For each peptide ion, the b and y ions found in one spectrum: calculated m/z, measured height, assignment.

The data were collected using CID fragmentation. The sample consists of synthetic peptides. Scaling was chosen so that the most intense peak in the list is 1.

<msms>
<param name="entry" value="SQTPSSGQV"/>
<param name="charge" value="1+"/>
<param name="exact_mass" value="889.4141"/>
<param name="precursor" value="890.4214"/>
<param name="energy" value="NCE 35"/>
<mz>501.230 574.283 588.262 645.284 675.331 773.342</mz>
<abundance>0.020 1.000 0.030 0.030 0.450 0.240</abundance>
<label>"b5" "y6" "b6" "b7" "y7" "b8"</label>
</msms>

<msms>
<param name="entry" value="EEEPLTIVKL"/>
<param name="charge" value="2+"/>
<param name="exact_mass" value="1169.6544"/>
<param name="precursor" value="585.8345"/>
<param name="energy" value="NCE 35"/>
<mz>259.092 260.197 359.265 388.135 392.271 456.792 472.349 485.188 520.287 521.313 573.397 598.272 686.481 699.320 783.534 812.404 911.472 912.576 1039.567</mz>
<abundance>0.080 0.860 0.610 0.080 0.360 0.070 1.000 0.020 0.050 0.040 0.440 0.010 0.050 0.060 0.620 0.090 0.310 0.270 0.020</abundance>
<label>"b2" "y2" "y3" "b3" "y7^2+" "y8^2+" "y4" "b4" "b9^2+" "y9^2+" "y5" "b5" "y6" "b6" "y7" "b7" "b8" "y8" "b9"</label>
</msms>

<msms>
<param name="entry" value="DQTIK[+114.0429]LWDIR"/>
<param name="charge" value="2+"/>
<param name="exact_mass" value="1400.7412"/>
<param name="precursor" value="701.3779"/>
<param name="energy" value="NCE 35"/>
<mz>244.093 288.203 345.140 350.685 403.230 407.227 458.225 472.769 500.267 529.311 557.780 579.835 589.309 614.322 643.864 813.446 944.531 999.526 1057.615 1114.553 1158.663 1227.637</mz>
<abundance>0.150 1.000 0.110 0.020 0.420 0.010 0.150 0.150 0.020 0.130 0.050 0.400 0.670 0.060 0.700 0.340 0.970 0.280 0.160 0.510 0.280 0.170</abundance>
<label>"b2" "y2" "b3" "b5^2+" "y3" "b6^2+" "b4" "y6^2+" "b7^2+" "y7^2+" "b8^2+" "y8^2+" "y4" "b9^2+" "y9^2+" "b6" "y6" "b7" "y7" "b8" "y8" "b9"</label>
</msms>

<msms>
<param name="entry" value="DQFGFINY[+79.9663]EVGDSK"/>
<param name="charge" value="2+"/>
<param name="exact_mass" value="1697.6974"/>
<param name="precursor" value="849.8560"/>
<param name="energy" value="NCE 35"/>
<mz>244.093 349.172 391.161 406.193 439.171 448.183 496.192 505.262 552.734 595.251 626.268 634.304 654.779 708.335 728.313 792.343 822.378 877.334 991.377 1065.408 1104.461 1194.450 1251.529 1293.519 1308.551 1350.540 1455.619 1465.567 1552.599</mz>
<abundance>0.050 0.060 0.090 0.240 0.020 0.080 0.020 0.190 0.020 0.210 0.030 0.220 0.090 0.210 1.000 0.190 0.330 0.210 0.850 0.180 0.830 0.190 0.230 0.250 0.580 0.040 0.230 0.200 0.100</abundance>
<label>"b2" "y3" "b3" "y4" "y7^2+" "b4" "y8^2+" "y5" "y9^2+" "b5" "y10^2+" "y6" "y11^2+" "b6" "y12^2+" "y13^2+" "b7" "y7" "y8" "b8" "y9" "b9" "y10" "b10" "y11" "b11" "y12" "b12" "b13"</label>
</msms>

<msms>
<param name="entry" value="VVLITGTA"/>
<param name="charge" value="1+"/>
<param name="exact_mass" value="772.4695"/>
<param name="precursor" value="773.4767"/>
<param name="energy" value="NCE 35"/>
<mz>312.228 349.172 425.312 462.256 526.360 575.340 583.381 674.408 684.429</mz>
<abundance>0.225 0.056 0.371 0.214 0.393 0.214 0.472 0.022 1.000</abundance>
<label>"b3" "y4" "b4" "y5" "b5" "y6" "b6" "y7" "b7"</label>
</msms>

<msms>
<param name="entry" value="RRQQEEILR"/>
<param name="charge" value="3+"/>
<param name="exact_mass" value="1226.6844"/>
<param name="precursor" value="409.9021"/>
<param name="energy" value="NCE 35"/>
<mz>157.108 175.119 201.147 221.138 265.668 285.167 288.203 313.210 330.190 349.688 394.219 401.287 414.210 441.268 470.752 527.294 530.330 536.299 659.372 787.431 915.489</mz>
<abundance>0.100 0.720 0.080 0.040 0.060 0.180 0.380 0.100 0.040 0.280 0.460 1.000 0.360 0.120 0.520 0.940 0.360 0.840 0.080 0.040 0.020</abundance>
<label>"b2^2+" "y1" "y3^2+" "b3^2+" "y4^2+" "b4^2+" "y2" "b2" "y5^2+" "b5^2+" "y6^2+" "y3" "b6^2+" "b3" "b7^2+" "b8^2+" "y4" "y8^2+" "y5" "y6" "y7"</label>
</msms>

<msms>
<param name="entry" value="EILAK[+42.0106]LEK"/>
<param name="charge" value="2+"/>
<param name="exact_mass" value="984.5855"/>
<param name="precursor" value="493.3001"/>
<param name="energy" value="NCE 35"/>
<mz>147.113 243.134 276.155 315.695 355.726 356.218 372.237 389.239 420.247 427.255 428.779 559.345 597.361 630.382 710.445 743.466 839.487</mz>
<abundance>0.150 0.220 0.240 0.030 0.030 0.120 0.570 0.870 0.010 0.130 0.010 1.000 0.090 0.760 0.060 0.520 0.290</abundance>
<label>"y1" "b2" "y2" "y5^2+" "b6^2+" "b3" "y6^2+" "y3" "b7^2+" "b4" "y7^2+" "y4" "b5" "y5" "b6" "y6" "b7"</label>
</msms>